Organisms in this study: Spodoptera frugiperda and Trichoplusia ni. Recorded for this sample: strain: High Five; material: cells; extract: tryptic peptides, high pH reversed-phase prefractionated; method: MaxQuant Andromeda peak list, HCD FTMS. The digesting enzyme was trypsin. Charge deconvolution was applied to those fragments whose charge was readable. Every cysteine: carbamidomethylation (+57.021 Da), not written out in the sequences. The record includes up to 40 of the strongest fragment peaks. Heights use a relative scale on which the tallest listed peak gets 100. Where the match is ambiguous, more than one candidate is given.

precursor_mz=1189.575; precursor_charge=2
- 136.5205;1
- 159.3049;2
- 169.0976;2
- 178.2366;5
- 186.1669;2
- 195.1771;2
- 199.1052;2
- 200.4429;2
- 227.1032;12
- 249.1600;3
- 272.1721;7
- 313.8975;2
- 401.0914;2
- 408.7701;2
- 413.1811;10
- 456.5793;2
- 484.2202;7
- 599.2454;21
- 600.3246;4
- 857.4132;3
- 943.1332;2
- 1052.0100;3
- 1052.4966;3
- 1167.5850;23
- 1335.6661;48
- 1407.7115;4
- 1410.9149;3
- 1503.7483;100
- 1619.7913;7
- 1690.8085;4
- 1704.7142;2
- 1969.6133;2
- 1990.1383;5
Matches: {"LYPEWADPAPAPAAAAADAQEPR": "60%", "other": "40%"}
Precursor neutral mass: 2377.135 Da
Assigned peaks:
1503.7483 y16
1335.6661 y14
1167.5850 y12
599.2454 int(PEWAD)
227.1032 int(PE)
413.1811 int(PEW)
272.1721 y2
484.2202 int(PEWA)
857.4132 y8
249.1600 a2
169.0976 int(PA)